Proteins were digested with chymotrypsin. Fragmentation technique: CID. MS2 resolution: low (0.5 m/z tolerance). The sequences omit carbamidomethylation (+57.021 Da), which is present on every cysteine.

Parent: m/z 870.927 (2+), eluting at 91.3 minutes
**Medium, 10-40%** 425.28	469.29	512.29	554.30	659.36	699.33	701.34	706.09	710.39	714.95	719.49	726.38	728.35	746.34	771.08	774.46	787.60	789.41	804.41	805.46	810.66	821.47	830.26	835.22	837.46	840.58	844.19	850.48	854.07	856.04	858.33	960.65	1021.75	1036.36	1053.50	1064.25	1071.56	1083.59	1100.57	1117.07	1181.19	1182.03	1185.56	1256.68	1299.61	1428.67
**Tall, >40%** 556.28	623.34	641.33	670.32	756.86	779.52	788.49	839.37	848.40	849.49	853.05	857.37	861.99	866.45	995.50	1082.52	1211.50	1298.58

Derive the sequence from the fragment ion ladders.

The precursor's neutral mass is 1739.839 Da, given m/z 870.927 and charge 2+.

Take water plus a proton (19.018) as the start and read the y series from the C-terminus:
y 469.29: +450.27 = a stretch of undetermined residues
y 556.28: +86.99 = S
y 670.32: +114.04 = N
y 866.45: +196.13 = possibly P + V (order not shown)
y 995.50: +129.05 = E
y 1082.52: +87.02 = S
y 1211.50: +128.98 = E
y 1298.58: +87.08 = S
Remaining mass between the last y ion and MH+: 442.27 = a stretch of undetermined residues

b series (read from the N-terminus; start 1.007, a proton):
b 659.36: +658.35 = a stretch of undetermined residues
b 746.34: +86.98 = S
b 1071.56: +325.22 = a stretch of undetermined residues
b 1185.56: +114.00 = N
b 1428.67: +243.11 = possibly D + K/Q, or E + N, or G + W, or R + S (order not shown)
From the last b ion to the whole peptide (MH+ - H2O): 294.17 = possibly F + F, or F + M(+15.99), or M + Y, or M(+15.99) + M(+15.99) (order not shown)

b 1428.67 plus y 469.29 differs from the neutral mass plus two protons by 156.11 = R

Together the steps give {442.27}SESE{196.13}NSR{294.17}, with each open stretch written as its mass.

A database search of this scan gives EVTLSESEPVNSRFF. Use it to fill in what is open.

Gap 442.27 -> EVTL (442.243)
Gap 196.13 -> PV (196.121)
Gap 294.17 -> FF (294.137)
Peptide mass: 1739.837 Da (calculated).

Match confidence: 99%
Labelled peaks: 469.29: y3 +RFF; 556.28: y4 +S; 670.32: y5 +N; 866.45: y7 +PV; 995.50: y8 +E; 1082.52: y9 +S; 1211.50: y10 +E; 1298.58: y11 +S; 756.86: y13++ +TL; 659.36: b6; 746.34: b7 +S; 1071.56: b10 +EPV; 1185.56: b11 +N; 1428.67: b13 +SR; 714.95: b13++; 788.49: b14++ +F; 425.28: b4-H2O; 512.29: b5-H2O; 641.33: b6-H2O; 728.35: b7-H2O; 857.37: b8-H2O; 1053.50: b10-H2O; 861.99: parent-H2O++; 858.33: b8-H2O isotope; 1083.59: y9 isotope; 1299.61: y11 isotope